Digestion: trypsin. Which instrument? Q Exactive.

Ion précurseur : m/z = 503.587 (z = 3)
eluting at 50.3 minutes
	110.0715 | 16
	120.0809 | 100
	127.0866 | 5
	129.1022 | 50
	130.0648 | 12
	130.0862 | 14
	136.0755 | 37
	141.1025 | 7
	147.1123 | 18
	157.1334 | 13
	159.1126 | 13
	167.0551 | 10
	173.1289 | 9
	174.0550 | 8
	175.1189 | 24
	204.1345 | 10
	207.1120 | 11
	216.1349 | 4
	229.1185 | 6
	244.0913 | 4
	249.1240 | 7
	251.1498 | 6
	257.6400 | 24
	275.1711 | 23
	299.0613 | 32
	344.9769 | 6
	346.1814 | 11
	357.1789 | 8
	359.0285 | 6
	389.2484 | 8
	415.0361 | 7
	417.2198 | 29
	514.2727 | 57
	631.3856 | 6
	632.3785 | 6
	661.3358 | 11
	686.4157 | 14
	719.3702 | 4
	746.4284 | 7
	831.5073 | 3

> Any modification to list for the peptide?
No, nothing to report.

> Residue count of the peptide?
Residue count: 13.

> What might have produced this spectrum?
{"SKLDQFEFPAGNR": "very high"}

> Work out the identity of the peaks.
Imm-F (120.0809), y5 (514.2727), y4 (417.2198), y1 (175.1189), y5^2+ (257.6400), y3 (346.1814), y6 (661.3358), int(LDQ) (357.1789), y5-NH3^2+ (249.1240), int(LD) (229.1185), int(DQ) (244.0913), b2 (216.1349), b6 (719.3702)

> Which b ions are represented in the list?
b2 and b6.

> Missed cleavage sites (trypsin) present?
The sequence shows 1: after K2.

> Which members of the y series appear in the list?
y1, y3, y4, y5 and y6.